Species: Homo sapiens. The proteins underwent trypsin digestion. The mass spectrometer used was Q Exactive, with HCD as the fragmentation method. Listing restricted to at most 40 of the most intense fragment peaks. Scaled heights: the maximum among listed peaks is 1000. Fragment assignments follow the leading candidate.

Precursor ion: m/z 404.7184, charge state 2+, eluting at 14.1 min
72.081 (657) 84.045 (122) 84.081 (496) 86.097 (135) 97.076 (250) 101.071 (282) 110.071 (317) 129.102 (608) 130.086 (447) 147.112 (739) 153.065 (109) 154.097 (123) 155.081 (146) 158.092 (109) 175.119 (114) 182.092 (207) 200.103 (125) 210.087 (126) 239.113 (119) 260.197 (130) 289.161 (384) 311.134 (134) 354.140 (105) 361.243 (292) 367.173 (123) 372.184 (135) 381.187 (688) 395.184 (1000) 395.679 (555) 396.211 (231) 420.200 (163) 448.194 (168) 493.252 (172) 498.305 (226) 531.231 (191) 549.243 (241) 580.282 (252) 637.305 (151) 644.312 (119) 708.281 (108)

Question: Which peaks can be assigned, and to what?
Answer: 147.112 y1 +K, 260.197 y2 +L, 361.243 y3 +T, 498.305 y4 +H, 311.134 b3 +(pyro)-QAQ, 448.194 b4 +H, 549.243 b5 +T, 129.102 y1-H2O, 130.086 y1-NH3, 531.231 b5-H2O, 644.312 b6-H2O, 84.045 a1, 155.081 a2, 420.200 a4, 396.211 prec-NH3++, 367.173 internal QHT, 84.081 K-NH3 immonium, 86.097 L/I immonium, 101.071 Q immonium, 110.071 H immonium

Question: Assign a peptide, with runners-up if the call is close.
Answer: (pyro)-QAQHTLK
Match probability: 0.99
Also possible: nothing close

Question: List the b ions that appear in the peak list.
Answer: b3, b4 and b5.

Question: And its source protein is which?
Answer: Keratin, type I cuticular Ha7 (KRT37, O76014), residues 335 to 341 (shared; other genes: 1).

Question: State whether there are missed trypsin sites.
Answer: The peptide contains none.